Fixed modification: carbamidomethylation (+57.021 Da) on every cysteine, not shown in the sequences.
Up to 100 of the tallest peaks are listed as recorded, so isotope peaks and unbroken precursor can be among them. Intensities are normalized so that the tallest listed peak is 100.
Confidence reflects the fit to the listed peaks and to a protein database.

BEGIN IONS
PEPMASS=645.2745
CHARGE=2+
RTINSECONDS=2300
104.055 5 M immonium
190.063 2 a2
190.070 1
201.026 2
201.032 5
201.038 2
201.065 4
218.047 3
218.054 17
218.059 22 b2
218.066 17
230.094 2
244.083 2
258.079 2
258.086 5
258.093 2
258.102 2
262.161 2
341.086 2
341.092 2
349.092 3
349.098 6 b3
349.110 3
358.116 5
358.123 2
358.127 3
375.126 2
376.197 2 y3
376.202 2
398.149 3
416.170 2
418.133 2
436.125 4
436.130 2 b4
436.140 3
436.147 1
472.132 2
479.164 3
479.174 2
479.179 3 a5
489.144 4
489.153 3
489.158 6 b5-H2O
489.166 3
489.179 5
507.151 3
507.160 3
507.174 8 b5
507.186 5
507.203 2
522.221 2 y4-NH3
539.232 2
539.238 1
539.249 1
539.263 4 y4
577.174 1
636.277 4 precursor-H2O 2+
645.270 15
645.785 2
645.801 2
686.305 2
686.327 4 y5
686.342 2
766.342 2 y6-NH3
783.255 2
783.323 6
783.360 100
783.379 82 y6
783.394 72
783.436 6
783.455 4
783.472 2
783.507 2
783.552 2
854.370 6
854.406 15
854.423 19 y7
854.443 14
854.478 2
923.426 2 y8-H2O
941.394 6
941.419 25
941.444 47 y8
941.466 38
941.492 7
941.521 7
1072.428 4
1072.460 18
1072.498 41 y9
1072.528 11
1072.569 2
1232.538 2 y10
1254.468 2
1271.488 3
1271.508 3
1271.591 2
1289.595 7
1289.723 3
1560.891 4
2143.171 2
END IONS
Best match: GCMSAPFYNSR
Confidence: confident, 99%
Other candidates: nothing close
Mass error: +1.2 ppm | Backbone bonds with an ion: 8 of 10 | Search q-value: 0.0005 | Observed mass: 1288.534 Da

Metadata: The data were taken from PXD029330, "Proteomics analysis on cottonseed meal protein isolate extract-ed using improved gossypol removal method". organism=Gossypium hirsutum. Sample details: material: cottonseed meal protein isolate; treatment: gossypol removal (phosphoric acid in ethanol). Cleaved with trypsin. The spectra were recorded on TripleTOF 6600.